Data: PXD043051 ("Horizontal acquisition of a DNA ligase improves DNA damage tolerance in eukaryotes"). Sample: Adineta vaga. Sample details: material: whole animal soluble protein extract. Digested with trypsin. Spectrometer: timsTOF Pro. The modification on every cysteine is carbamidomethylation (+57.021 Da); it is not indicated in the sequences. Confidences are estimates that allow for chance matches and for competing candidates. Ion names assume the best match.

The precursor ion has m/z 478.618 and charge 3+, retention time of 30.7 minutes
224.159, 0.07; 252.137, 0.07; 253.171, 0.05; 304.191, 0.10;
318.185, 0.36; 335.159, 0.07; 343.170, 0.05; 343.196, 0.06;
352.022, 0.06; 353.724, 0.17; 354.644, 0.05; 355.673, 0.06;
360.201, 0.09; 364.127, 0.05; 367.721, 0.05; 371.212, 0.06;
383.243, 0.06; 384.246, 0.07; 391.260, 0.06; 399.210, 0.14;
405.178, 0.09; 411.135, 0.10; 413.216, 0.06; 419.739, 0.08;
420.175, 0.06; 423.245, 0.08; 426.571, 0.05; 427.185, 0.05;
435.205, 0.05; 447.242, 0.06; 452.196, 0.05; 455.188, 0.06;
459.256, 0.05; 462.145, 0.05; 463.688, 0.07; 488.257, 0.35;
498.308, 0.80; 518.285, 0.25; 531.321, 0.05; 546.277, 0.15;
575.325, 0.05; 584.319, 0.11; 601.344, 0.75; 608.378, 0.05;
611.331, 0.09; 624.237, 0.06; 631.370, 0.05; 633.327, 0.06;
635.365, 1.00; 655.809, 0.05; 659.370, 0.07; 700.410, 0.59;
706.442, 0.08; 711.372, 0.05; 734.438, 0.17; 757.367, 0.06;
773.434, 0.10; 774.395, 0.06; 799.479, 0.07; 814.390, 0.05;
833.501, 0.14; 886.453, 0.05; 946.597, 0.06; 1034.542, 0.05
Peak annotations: [(360.201, "y3"), (488.257, "y4"), (601.344, "y5"), (700.410, "y6"), (799.479, "y7"), (498.308, "b4"), (635.365, "b5"), (318.185, "b5²⁺"), (734.438, "b6"), (367.721, "b6²⁺"), (833.501, "b7"), (946.597, "b8"), (343.170, "y3-NH3"), (584.319, "y5-NH3"), (1034.542, "y9-NH3"), (253.171, "b2-NH3"), (706.442, "a6")]
Best candidate: LRLDHVVIQQGR
Estimated probability: 0.99
Cleavages seen: 6 of 11 | Neutral mass: 1432.832 Da | Residues whose order the peaks leave open: L1-D4, Q10-R12